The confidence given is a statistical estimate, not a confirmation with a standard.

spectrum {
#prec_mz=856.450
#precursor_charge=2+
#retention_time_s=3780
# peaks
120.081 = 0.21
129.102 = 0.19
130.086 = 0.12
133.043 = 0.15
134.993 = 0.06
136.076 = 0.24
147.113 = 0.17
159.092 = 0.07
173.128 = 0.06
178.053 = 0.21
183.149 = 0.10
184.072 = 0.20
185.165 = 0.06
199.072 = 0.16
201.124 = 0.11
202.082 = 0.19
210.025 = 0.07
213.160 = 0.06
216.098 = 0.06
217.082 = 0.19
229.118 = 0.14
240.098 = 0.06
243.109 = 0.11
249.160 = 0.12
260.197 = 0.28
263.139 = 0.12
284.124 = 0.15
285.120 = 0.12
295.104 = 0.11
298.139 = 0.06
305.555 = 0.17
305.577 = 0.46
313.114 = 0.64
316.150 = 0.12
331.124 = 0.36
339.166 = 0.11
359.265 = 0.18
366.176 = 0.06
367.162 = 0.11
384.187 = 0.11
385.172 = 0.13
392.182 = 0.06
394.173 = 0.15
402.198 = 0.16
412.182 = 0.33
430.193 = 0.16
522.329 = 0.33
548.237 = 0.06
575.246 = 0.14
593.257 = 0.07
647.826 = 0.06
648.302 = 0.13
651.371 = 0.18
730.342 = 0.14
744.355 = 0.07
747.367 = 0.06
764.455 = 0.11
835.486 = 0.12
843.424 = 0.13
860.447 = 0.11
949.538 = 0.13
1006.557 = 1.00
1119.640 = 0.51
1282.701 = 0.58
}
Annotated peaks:
147.11: y1+
260.20: y2+
359.27: y3+
522.33: y4+
651.37: y5+
764.46: y6+
835.49: y7+
949.54: y8+
1006.56: y9+
1119.64: y10+
1282.70: y11+
202.08: b3+
331.12: b4+
430.19: b5+
593.26: b6+
129.10: y1-H2O+
130.09: y1-NH3+
184.07: b3-H2O+
313.11: b4-H2O+
412.18: b5-H2O+
575.25: b6-H2O+
402.20: a5+
185.17: internal VL-CO
199.07: internal SQ(deam)-H2O
201.12: internal Q(deam)V-CO
213.16: internal VL
217.08: internal SQ(deam)
229.12: internal Q(deam)V
243.11: internal GNA
263.14: internal VY
298.14: internal SQ(deam)V-H2O
316.15: internal SQ(deam)V
392.18: internal Q(deam)VY
136.08: imm Y
Sequences that fit: {"GGSQ(deam)VYIGNALEYVLK": "99%"}
Modifications: deamidation on Q4
Elemental formula: C78H122N18O25
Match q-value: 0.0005
Source protein: Collagen alpha-3(VI) chain (Col6a3, E9PWQ3)
Location: 1303-1318
Order not shown by the fragments: G1-S3

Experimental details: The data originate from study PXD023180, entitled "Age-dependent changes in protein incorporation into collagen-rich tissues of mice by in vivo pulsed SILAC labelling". The sample under study is from Mus musculus. Sample details: treatment: pulsed SILAC heavy lysine diet. The protease used was trypsin. Fragmentation mode: HCD.